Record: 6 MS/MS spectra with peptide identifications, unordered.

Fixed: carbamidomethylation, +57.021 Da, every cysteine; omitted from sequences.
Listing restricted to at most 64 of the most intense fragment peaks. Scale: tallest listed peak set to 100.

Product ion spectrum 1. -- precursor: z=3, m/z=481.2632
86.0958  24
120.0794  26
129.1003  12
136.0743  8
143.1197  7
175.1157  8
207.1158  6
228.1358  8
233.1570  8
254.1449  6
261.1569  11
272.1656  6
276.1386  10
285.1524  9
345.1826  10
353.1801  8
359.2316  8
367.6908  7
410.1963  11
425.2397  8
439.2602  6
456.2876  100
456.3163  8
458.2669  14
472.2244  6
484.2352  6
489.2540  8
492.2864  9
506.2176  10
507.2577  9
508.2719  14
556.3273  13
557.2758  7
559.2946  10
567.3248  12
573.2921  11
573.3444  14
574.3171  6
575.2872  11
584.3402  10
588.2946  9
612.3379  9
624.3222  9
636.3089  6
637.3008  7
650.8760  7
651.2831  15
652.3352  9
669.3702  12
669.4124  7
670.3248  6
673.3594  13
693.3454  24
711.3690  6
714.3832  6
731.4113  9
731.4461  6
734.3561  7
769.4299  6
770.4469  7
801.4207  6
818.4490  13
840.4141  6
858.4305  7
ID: GPVSPSVSFQPLAR (confidence 90%)
Chemical formula: C65H104N18O19 | Source protein: Mitochondrial antiviral-signaling protein (MAVS, Q7Z434) | Precursor neutral mass: 1440.768 Da
Assignments:
86.0958  24 <L/I immonium>
120.0794  26 <F immonium>
129.1003  12 <unknown>
136.0743  8 <unknown>
143.1197  7 <unknown>
175.1157  8 <y1>
207.1158  6 <unknown>
228.1358  8 <unknown>
233.1570  8 <unknown>
254.1449  6 <b3>
261.1569  11 <unknown>
272.1656  6 <unknown>
276.1386  10 <unknown>
285.1524  9 <unknown>
345.1826  10 <unknown>
353.1801  8 <unknown>
359.2316  8 <y3>
367.6908  7 <unknown>
410.1963  11 <unknown>
425.2397  8 <unknown>
439.2602  6 <y4-NH3>
456.2876  100 <y4>
456.3163  8 <unknown>
458.2669  14 <unknown>
472.2244  6 <unknown>
484.2352  6 <unknown>
489.2540  8 <unknown>
492.2864  9 <unknown>
506.2176  10 <unknown>
507.2577  9 <b6-H2O>
508.2719  14 <unknown>
556.3273  13 <unknown>
557.2758  7 <unknown>
559.2946  10 <unknown>
567.3248  12 <y5-NH3>
573.2921  11 <unknown>
573.3444  14 <unknown>
574.3171  6 <unknown>
575.2872  11 <unknown>
584.3402  10 <y5>
588.2946  9 <unknown>
612.3379  9 <unknown>
624.3222  9 <b7>
636.3089  6 <unknown>
637.3008  7 <unknown>
650.8760  7 <unknown>
651.2831  15 <unknown>
652.3352  9 <unknown>
669.3702  12 <unknown>
669.4124  7 <unknown>
670.3248  6 <unknown>
673.3594  13 <unknown>
693.3454  24 <b8-H2O>
711.3690  6 <b8>
714.3832  6 <y6-NH3>
731.4113  9 <y6>
731.4461  6 <unknown>
734.3561  7 <unknown>
769.4299  6 <unknown>
770.4469  7 <unknown>
801.4207  6 <y7-NH3>
818.4490  13 <y7>
840.4141  6 <b9-H2O>
858.4305  7 <b9>

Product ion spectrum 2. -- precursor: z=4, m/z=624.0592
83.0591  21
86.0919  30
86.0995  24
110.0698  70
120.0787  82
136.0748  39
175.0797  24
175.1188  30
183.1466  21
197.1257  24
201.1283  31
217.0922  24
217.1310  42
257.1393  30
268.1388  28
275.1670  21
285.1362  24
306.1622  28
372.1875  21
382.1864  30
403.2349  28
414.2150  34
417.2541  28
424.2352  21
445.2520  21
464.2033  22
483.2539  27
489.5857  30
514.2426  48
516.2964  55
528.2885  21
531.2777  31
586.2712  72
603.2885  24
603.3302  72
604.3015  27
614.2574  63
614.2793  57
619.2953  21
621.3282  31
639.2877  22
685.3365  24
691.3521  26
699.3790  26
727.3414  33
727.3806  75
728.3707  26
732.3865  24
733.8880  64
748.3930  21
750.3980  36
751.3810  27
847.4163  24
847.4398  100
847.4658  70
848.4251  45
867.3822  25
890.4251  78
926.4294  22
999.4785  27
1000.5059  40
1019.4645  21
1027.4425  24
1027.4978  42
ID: [Gln->pyro-Glu]-QAFFHLYHPLGSQHPFSAGGVGR (confidence 90%)
Chemical formula: C117H161N33O29 | Source protein: Sal-like protein 2 (SALL2, Q9Y467) | Precursor neutral mass: 2492.208 Da
Assignments:
83.0591  21 <unknown>
86.0919  30 <unknown>
86.0995  24 <L/I immonium>
110.0698  70 <H immonium>
120.0787  82 <F immonium>
136.0748  39 <Y immonium>
175.0797  24 <unknown>
175.1188  30 <y1>
183.1466  21 <unknown>
197.1257  24 <unknown>
201.1283  31 <unknown>
217.0922  24 <unknown>
217.1310  42 <unknown>
257.1393  30 <unknown>
268.1388  28 <unknown>
275.1670  21 <unknown>
285.1362  24 <unknown>
306.1622  28 <unknown>
372.1875  21 <unknown>
382.1864  30 <unknown>
403.2349  28 <unknown>
414.2150  34 <HLY internal>
417.2541  28 <unknown>
424.2352  21 <y9^2>
445.2520  21 <y5>
464.2033  22 <unknown>
483.2539  27 <unknown>
489.5857  30 <y15^3>
514.2426  48 <b8^2>
516.2964  55 <y6>
528.2885  21 <unknown>
531.2777  31 <unknown>
586.2712  72 <unknown>
603.2885  24 <unknown>
603.3302  72 <y7>
604.3015  27 <unknown>
614.2574  63 <unknown>
614.2793  57 <b5>
619.2953  21 <unknown>
621.3282  31 <unknown>
639.2877  22 <unknown>
685.3365  24 <unknown>
691.3521  26 <b12^2>
699.3790  26 <unknown>
727.3414  33 <unknown>
727.3806  75 <unknown>
728.3707  26 <unknown>
732.3865  24 <y8-H2O>
733.8880  64 <y15^2>
748.3930  21 <unknown>
750.3980  36 <y8>
751.3810  27 <unknown>
847.4163  24 <unknown>
847.4398  100 <y9>
847.4658  70 <unknown>
848.4251  45 <unknown>
867.3822  25 <unknown>
890.4251  78 <b7>
926.4294  22 <unknown>
999.4785  27 <unknown>
1000.5059  40 <y19-NH3^2>
1019.4645  21 <unknown>
1027.4425  24 <unknown>
1027.4978  42 <b8>

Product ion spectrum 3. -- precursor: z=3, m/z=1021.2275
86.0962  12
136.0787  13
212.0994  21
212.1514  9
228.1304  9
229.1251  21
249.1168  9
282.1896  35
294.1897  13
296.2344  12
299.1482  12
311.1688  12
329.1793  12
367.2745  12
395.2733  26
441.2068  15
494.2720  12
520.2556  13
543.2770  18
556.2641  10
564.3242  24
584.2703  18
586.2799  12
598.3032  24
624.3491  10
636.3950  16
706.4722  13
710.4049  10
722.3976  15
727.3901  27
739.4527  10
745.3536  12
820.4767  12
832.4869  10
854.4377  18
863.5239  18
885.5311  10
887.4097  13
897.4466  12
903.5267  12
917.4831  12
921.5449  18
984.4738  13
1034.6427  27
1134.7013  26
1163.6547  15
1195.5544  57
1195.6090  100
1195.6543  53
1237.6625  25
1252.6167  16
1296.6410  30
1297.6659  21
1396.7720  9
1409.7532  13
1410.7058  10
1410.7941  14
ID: APLIPTLNTIVQYLDLTPNQEYLFER (confidence 90%)
Chemical formula: C142H221N33O42 | Source protein: Transmembrane protein 209 (TMEM209, Q96SK2) | Precursor neutral mass: 3060.661 Da
Assignments:
86.0962  12 <L/I immonium>
136.0787  13 <Y immonium>
212.0994  21 <unknown>
212.1514  9 <unknown>
228.1304  9 <unknown>
229.1251  21 <unknown>
249.1168  9 <unknown>
282.1896  35 <b3>
294.1897  13 <unknown>
296.2344  12 <unknown>
299.1482  12 <unknown>
311.1688  12 <unknown>
329.1793  12 <unknown>
367.2745  12 <a4>
395.2733  26 <b4>
441.2068  15 <unknown>
494.2720  12 <unknown>
520.2556  13 <unknown>
543.2770  18 <unknown>
556.2641  10 <unknown>
564.3242  24 <y4>
584.2703  18 <unknown>
586.2799  12 <unknown>
598.3032  24 <y9^2>
624.3491  10 <unknown>
636.3950  16 <unknown>
706.4722  13 <unknown>
710.4049  10 <unknown>
722.3976  15 <unknown>
727.3901  27 <y5>
739.4527  10 <unknown>
745.3536  12 <PNQEYL internal>
820.4767  12 <b8>
832.4869  10 <unknown>
854.4377  18 <unknown>
863.5239  18 <unknown>
885.5311  10 <unknown>
887.4097  13 <unknown>
897.4466  12 <unknown>
903.5267  12 <b9-H2O>
917.4831  12 <unknown>
921.5449  18 <b9>
984.4738  13 <y7>
1034.6427  27 <b10>
1134.7013  26 <unknown>
1163.6547  15 <unknown>
1195.5544  57 <y9>
1195.6090  100 <unknown>
1195.6543  53 <unknown>
1237.6625  25 <unknown>
1252.6167  16 <unknown>
1296.6410  30 <y10>
1297.6659  21 <unknown>
1396.7720  9 <unknown>
1409.7532  13 <unknown>
1410.7058  10 <unknown>
1410.7941  14 <unknown>

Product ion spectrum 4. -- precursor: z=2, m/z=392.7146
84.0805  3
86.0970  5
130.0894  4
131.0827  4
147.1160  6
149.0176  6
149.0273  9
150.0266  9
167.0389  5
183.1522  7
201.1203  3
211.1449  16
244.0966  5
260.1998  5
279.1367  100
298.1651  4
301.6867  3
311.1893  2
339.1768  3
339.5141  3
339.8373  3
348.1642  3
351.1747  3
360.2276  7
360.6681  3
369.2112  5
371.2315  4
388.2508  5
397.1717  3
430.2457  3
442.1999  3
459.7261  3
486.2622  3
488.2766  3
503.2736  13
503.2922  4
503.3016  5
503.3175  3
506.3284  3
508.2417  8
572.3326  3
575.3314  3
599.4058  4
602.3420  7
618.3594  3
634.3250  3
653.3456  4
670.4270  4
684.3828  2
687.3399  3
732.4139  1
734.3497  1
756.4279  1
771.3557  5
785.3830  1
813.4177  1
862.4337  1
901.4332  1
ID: [Gln->pyro-Glu]-QAVDQIK (confidence 90%)
Chemical formula: C34H57N9O12 | Source protein: Ezrin (EZR, P15311) | Precursor neutral mass: 783.415 Da
Assignments:
84.0805  3 <K-NH3 immonium>
86.0970  5 <L/I immonium>
130.0894  4 <unknown>
131.0827  4 <unknown>
147.1160  6 <unknown>
149.0176  6 <unknown>
149.0273  9 <unknown>
150.0266  9 <unknown>
167.0389  5 <unknown>
183.1522  7 <unknown>
201.1203  3 <unknown>
211.1449  16 <unknown>
244.0966  5 <unknown>
260.1998  5 <y2>
279.1367  100 <unknown>
298.1651  4 <unknown>
301.6867  3 <unknown>
311.1893  2 <unknown>
339.1768  3 <unknown>
339.5141  3 <unknown>
339.8373  3 <unknown>
348.1642  3 <unknown>
351.1747  3 <unknown>
360.2276  7 <unknown>
360.6681  3 <unknown>
369.2112  5 <unknown>
371.2315  4 <y3-NH3>
388.2508  5 <y3>
397.1717  3 <b4>
430.2457  3 <unknown>
442.1999  3 <unknown>
459.7261  3 <unknown>
486.2622  3 <y4-NH3>
488.2766  3 <unknown>
503.2736  13 <y4>
503.2922  4 <unknown>
503.3016  5 <unknown>
503.3175  3 <unknown>
506.3284  3 <unknown>
508.2417  8 <unknown>
572.3326  3 <unknown>
575.3314  3 <unknown>
599.4058  4 <unknown>
602.3420  7 <y5>
618.3594  3 <unknown>
634.3250  3 <unknown>
653.3456  4 <unknown>
670.4270  4 <unknown>
684.3828  2 <unknown>
687.3399  3 <unknown>
732.4139  1 <unknown>
734.3497  1 <unknown>
756.4279  1 <unknown>
771.3557  5 <unknown>
785.3830  1 <unknown>
813.4177  1 <unknown>
862.4337  1 <unknown>
901.4332  1 <unknown>

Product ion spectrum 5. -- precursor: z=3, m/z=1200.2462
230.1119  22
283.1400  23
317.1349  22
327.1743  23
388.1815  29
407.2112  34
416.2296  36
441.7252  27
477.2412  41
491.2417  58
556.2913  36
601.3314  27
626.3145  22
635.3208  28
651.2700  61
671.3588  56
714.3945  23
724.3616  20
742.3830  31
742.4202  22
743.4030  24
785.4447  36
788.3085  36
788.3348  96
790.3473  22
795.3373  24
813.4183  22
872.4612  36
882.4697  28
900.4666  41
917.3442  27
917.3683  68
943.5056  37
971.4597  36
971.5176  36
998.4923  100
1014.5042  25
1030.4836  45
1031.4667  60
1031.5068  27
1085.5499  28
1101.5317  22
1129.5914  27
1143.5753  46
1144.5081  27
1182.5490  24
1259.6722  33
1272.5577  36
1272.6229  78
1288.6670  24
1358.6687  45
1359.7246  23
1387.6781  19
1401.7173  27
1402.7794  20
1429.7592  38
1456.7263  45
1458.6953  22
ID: RSTAPSAAASASASAAASSPAGGGAEALELLEHCGVCR (confidence 90%)
Chemical formula: C145H240N48O55S2 | Source protein: Transcription intermediary factor 1-beta (TRIM28, Q13263) | Precursor neutral mass: 3597.717 Da
Assignments:
230.1119  22 <unknown>
283.1400  23 <PAGG internal>
317.1349  22 <unknown>
327.1743  23 <b3-H2O>
388.1815  29 <unknown>
407.2112  34 <b9^2>
416.2296  36 <b4>
441.7252  27 <b10-H2O^2>
477.2412  41 <b11-H2O^2>
491.2417  58 <y4>
556.2913  36 <unknown>
601.3314  27 <unknown>
626.3145  22 <unknown>
635.3208  28 <b15-H2O^2>
651.2700  61 <y5>
671.3588  56 <b7>
714.3945  23 <a8>
724.3616  20 <b8-H2O>
742.3830  31 <b8>
742.4202  22 <unknown>
743.4030  24 <unknown>
785.4447  36 <unknown>
788.3085  36 <unknown>
788.3348  96 <y6>
790.3473  22 <unknown>
795.3373  24 <unknown>
813.4183  22 <b9>
872.4612  36 <a10>
882.4697  28 <unknown>
900.4666  41 <b10>
917.3442  27 <unknown>
917.3683  68 <y7>
943.5056  37 <unknown>
971.4597  36 <unknown>
971.5176  36 <unknown>
998.4923  100 <y19^2>
1014.5042  25 <unknown>
1030.4836  45 <unknown>
1031.4667  60 <unknown>
1031.5068  27 <unknown>
1085.5499  28 <unknown>
1101.5317  22 <unknown>
1129.5914  27 <unknown>
1143.5753  46 <unknown>
1144.5081  27 <unknown>
1182.5490  24 <unknown>
1259.6722  33 <unknown>
1272.5577  36 <y10>
1272.6229  78 <unknown>
1288.6670  24 <unknown>
1358.6687  45 <b16>
1359.7246  23 <unknown>
1387.6781  19 <unknown>
1401.7173  27 <unknown>
1402.7794  20 <unknown>
1429.7592  38 <unknown>
1456.7263  45 <y12>
1458.6953  22 <unknown>

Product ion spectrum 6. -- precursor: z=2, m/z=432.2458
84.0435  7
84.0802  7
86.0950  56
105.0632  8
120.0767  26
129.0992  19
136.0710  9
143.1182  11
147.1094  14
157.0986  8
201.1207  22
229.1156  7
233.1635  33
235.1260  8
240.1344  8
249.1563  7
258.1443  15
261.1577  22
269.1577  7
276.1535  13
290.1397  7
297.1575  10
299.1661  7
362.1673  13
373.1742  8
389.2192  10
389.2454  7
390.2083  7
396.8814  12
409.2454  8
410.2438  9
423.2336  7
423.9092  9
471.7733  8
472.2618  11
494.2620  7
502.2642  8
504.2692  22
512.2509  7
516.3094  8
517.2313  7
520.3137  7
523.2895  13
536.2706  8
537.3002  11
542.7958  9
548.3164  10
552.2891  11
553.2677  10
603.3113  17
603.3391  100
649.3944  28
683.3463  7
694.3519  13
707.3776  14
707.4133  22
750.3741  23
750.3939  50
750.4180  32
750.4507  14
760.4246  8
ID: IFVDIEK (confidence 99%)
Chemical formula: C41H66N8O12 | Source protein: Glycogen phosphorylase, liver form (PYGL, P06737) | Precursor neutral mass: 862.477 Da
Assignments:
84.0435  7 <E-H2O immonium>
84.0802  7 <K-NH3 immonium>
86.0950  56 <L/I immonium>
105.0632  8 <unknown>
120.0767  26 <unknown>
129.0992  19 <unknown>
136.0710  9 <unknown>
143.1182  11 <unknown>
147.1094  14 <unknown>
157.0986  8 <unknown>
201.1207  22 <unknown>
229.1156  7 <unknown>
233.1635  33 <a2>
235.1260  8 <unknown>
240.1344  8 <unknown>
249.1563  7 <unknown>
258.1443  15 <y2-H2O>
261.1577  22 <b2>
269.1577  7 <unknown>
276.1535  13 <y2>
290.1397  7 <unknown>
297.1575  10 <unknown>
299.1661  7 <unknown>
362.1673  13 <unknown>
373.1742  8 <unknown>
389.2192  10 <unknown>
389.2454  7 <y3>
390.2083  7 <unknown>
396.8814  12 <unknown>
409.2454  8 <unknown>
410.2438  9 <unknown>
423.2336  7 <p-H2O^2>
423.9092  9 <unknown>
471.7733  8 <unknown>
472.2618  11 <unknown>
494.2620  7 <unknown>
502.2642  8 <unknown>
504.2692  22 <y4>
512.2509  7 <unknown>
516.3094  8 <unknown>
517.2313  7 <unknown>
520.3137  7 <unknown>
523.2895  13 <unknown>
536.2706  8 <unknown>
537.3002  11 <unknown>
542.7958  9 <unknown>
548.3164  10 <unknown>
552.2891  11 <unknown>
553.2677  10 <unknown>
603.3113  17 <unknown>
603.3391  100 <y5>
649.3944  28 <unknown>
683.3463  7 <unknown>
694.3519  13 <unknown>
707.3776  14 <unknown>
707.4133  22 <unknown>
750.3741  23 <unknown>
750.3939  50 <y6>
750.4180  32 <unknown>
750.4507  14 <unknown>
760.4246  8 <unknown>

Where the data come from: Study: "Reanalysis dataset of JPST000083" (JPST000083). Sample organism: Homo sapiens. Deep proteome profiling of a human induced pluripotent stem cell line by single-shot LC-MS/MS on a two-meter monolithic silica C18 capillary column without prefractionation. there are no experimental groups. Protein digestion was performed with trypsin. Which instrument? TripleTOF 5600.